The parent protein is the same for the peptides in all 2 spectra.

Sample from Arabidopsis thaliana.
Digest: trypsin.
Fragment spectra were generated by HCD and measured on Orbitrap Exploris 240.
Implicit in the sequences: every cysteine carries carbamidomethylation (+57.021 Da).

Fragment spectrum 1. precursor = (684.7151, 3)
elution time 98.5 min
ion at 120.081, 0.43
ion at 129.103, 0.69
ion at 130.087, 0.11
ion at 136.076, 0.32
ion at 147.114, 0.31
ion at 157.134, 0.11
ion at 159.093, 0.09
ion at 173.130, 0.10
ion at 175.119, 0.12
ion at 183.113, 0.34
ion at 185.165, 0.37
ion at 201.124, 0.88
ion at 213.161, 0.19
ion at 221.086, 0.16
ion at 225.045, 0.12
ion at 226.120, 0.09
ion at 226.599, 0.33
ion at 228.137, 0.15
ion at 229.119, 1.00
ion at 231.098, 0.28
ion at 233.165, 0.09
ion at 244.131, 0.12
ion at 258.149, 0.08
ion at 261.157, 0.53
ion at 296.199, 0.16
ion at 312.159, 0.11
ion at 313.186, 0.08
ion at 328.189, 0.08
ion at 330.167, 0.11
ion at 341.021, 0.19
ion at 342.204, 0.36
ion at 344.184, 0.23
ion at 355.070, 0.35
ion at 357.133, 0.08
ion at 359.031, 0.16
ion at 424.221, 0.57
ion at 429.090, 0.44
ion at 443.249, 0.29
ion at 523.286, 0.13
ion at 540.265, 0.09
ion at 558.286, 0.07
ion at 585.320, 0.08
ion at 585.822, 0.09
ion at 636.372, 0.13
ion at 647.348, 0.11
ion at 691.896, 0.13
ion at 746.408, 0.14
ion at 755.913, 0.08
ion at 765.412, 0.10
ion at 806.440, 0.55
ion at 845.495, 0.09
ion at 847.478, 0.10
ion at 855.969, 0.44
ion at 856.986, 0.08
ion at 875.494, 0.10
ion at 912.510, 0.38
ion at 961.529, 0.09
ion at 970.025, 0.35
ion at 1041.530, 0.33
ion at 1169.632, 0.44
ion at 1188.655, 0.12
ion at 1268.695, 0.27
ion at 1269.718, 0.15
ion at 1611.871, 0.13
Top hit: IN(deam)IVTEIVKEFELVYNK, confident, 99%
What each peak is: Imm-F = 120.081; y(1)-H2O+ = 129.103; y(1)-NH3+ = 130.087; Imm-Y = 136.076; y(1)+ = 147.114; IV-CO internal = 185.165; a(2)+ = 201.124; IV internal = 213.161; b(2)+ = 229.119; TE internal = 231.098; y(2)-NH3+ = 244.131; KE internal = 258.149; y(2)+ = 261.157; VTE-H2O internal = 312.159; N(deam)IV internal = 328.189; VTE internal = 330.167; b(3)+ = 342.204; TEI internal = 344.184; y(3)+ = 424.221; IVTE internal = 443.249; y(4)+ = 523.286; y(9)++ = 585.320; y(9)++ isotope = 585.822; y(5)+ = 636.372; y(12)++ = 755.913; y(6)+ = 765.412; y(13)++ = 806.440; y(14)++ = 855.969; y(15)++ = 912.510; y(16)++ = 970.025; y(8)+ = 1041.530; y(9)+ = 1169.632; y(10)+ = 1268.695; b(11)-H2O+ = 1269.718; y(13)+ = 1611.871

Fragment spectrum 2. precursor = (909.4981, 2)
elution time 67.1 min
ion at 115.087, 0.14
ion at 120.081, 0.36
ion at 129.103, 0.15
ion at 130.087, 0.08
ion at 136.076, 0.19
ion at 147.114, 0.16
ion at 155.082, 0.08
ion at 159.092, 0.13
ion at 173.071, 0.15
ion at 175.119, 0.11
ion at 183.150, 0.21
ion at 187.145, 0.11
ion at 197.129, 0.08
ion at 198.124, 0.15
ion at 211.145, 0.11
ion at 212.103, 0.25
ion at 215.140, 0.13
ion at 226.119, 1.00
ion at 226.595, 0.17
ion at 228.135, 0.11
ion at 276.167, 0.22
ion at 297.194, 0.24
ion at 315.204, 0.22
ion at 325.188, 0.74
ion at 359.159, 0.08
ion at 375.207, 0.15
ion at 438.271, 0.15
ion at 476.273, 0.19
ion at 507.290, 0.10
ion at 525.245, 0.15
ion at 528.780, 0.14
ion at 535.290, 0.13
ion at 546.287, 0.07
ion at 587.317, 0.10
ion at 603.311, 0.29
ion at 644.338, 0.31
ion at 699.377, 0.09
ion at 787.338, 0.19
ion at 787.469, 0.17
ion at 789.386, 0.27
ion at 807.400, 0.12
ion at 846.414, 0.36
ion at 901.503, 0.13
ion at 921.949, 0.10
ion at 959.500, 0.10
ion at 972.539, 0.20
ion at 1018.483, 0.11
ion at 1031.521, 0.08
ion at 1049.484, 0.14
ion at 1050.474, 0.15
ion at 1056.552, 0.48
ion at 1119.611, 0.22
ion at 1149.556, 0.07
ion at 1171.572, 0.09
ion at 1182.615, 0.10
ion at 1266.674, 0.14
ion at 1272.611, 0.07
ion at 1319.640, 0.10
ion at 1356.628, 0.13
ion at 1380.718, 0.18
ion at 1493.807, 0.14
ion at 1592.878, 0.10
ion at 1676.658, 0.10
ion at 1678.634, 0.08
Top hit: PQVLNFFANPTITVEK, confident, 99%
What each peak is: Imm-F = 120.081; y(1)-H2O+ = 129.103; y(1)-NH3+ = 130.087; y(1)+ = 147.114; TI-CO internal = 187.145; TI-H2O internal = 197.129; a(2)+ = 198.124; NP internal = 212.103; TI internal = 215.140; b(2)+ = 226.119; QV internal = 228.135; a(3)+ = 297.194; b(3)+ = 325.188; b(4)+ = 438.271; y(4)+ = 476.273; b(5)-NH3+ = 535.290; b(6)+ = 699.377; y(7)+ = 787.469; y(8)+ = 901.503; y(9)+ = 972.539; b(9)+ = 1031.521; y(10)+ = 1119.611; y(11)+ = 1266.674; y(12)+ = 1380.718; y(13)+ = 1493.807; y(14)+ = 1592.878

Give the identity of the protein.
ATP synthase subunit delta, chloroplastic (ATPD, Q9SSS9).

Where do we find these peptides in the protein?
PQVLNFFANPTITVEK (86-101), INIVTEIVKEFELVYNK (132-148).

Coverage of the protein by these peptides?
The coverage comes to 33 of 234 residues, or 14%.